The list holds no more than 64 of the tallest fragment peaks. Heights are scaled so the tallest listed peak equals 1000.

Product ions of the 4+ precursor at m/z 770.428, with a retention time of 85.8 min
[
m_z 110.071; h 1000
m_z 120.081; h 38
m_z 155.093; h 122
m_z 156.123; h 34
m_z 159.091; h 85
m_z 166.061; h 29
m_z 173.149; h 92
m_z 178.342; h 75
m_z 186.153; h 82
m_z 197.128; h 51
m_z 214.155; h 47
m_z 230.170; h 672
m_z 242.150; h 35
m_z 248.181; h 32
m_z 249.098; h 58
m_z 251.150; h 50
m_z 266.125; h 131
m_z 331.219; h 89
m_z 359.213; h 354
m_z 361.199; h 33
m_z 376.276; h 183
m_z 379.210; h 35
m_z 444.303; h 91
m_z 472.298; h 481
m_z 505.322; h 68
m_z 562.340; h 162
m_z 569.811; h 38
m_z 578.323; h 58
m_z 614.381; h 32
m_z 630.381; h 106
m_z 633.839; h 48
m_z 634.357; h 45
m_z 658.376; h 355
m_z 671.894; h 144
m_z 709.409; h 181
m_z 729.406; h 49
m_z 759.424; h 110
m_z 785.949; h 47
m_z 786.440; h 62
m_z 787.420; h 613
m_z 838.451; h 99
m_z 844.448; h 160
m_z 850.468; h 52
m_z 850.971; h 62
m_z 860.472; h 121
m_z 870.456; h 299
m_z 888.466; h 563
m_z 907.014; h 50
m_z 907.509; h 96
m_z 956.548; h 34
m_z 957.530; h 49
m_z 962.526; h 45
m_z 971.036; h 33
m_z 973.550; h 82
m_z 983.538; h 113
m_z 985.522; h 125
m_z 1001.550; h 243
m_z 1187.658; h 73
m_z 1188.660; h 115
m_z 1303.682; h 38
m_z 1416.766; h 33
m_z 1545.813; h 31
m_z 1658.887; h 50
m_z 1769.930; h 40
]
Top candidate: [TMT6plex]-ELWETLHQLEIDK[TMT6plex]FEFGEK[TMT6plex] (confidence 0.99)
Chemical formula: C135[13C]12H223N28[15N]3O40
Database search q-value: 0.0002
Protein: Troponin T, fast skeletal muscle (TNNT3, P45378)
Location: 213-231
Taxon: Homo sapiens
Observed mass: 3077.683 Da
Residues the ladder does not order: none
Peak annotations:
- y1, 376.276
- y2, 505.322
- y3, 562.340
- y4, 709.409
- y5, 838.451
- y6, 985.522
- y7^2+, 671.894
- y8^2+, 729.406
- y9^2+, 785.949
- y10^2+, 850.468
- y11^2+, 907.014
- y12^2+, 971.036
- b1, 359.213
- b2, 472.298
- b3, 658.376
- b4, 787.420
- b5, 888.466
- b6, 1001.550
- b7^2+, 569.811
- b8^2+, 633.839
- y12-NH3^2+, 962.526
- b5-H2O, 870.456
- b6-H2O, 983.538
- a1, 331.219
- a2, 444.303
- a3, 630.381
- a4, 759.424
- a5, 860.472
- internal QL-CO, 214.155
- internal QL, 242.150
- internal LH, 251.150
- internal HQ, 266.125
- internal LHQ, 379.210
- immonium H, 110.071
- immonium F, 120.081
- immonium W, 159.091
- intact tag, 230.170
- y10^2+ 13C, 850.971
- y11^2+ 13C, 907.509

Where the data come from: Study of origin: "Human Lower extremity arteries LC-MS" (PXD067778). Sample organism: Homo sapiens. The sample: material: lower extremity artery. Cleavage enzyme: trypsin. Recorded with HCD fragmentation (instrument: TripleTOF 5600).